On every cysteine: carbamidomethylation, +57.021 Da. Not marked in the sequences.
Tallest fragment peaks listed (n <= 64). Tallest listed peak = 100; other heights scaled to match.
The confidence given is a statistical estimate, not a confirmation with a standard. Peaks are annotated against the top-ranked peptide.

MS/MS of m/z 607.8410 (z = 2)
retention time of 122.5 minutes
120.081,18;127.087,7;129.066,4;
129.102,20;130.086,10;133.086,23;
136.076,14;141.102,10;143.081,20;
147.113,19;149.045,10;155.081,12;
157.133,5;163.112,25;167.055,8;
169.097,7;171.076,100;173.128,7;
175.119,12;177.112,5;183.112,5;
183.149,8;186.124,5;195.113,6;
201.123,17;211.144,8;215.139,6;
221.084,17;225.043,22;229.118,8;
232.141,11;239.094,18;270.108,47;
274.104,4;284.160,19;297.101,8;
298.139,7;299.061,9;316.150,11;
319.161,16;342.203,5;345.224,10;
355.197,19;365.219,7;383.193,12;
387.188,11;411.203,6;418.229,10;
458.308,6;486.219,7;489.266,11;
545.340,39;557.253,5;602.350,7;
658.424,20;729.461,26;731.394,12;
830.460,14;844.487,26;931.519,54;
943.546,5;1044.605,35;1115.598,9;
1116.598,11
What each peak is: 175.119 y1, 232.141 y2, 345.224 y3, 458.308 y4, 545.340 y5, 658.424 y6, 729.461 y7, 844.487 y8, 931.519 y9, 1044.605 y10, 171.076 b1, 284.160 b2, 486.219 b4, 557.253 b5, 143.081 a1, 173.128 internal LS-CO, 183.112 internal LS-H2O, 201.123 internal LS, 274.104 internal SDA, 298.139 internal LSD-H2O, 316.150 internal LSD, 387.188 internal LSDA
Match: [+42.0106]-QLSDAISIIGR (probable, 90%)
Modifications: acetylation on the N-terminus
Chemical formula: C52H91N15O18
Monoisotopic mass: 1213.6667 Da
Precursor error: +0.7 ppm
Matched intensity: 47%
Source protein: Exportin-2 (CSE1L, P55060)
Protein positions: 110-120
Protein's organism: Homo sapiens
Order taken from the database: none

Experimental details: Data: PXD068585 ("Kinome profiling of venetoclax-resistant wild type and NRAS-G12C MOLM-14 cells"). The analysed material came from Homo sapiens. Cell lysates (1 mg protein) enriched on multiplexed kinase inhibitor beads, eluted, reduced/alkylated, trypsin digested, C18 desalted; 120-min C18 nanoLC gradient, Orbitrap DDA (HCD, 20 dependent scans). The sample: strain: MOLM-14; material: cells; genotype: NRAS G12C; extract: multiplexed kinase inhibitor bead enrichment. Proteolysis: trypsin. The instrument in this experiment was Q Exactive HF; ions were fragmented by HCD.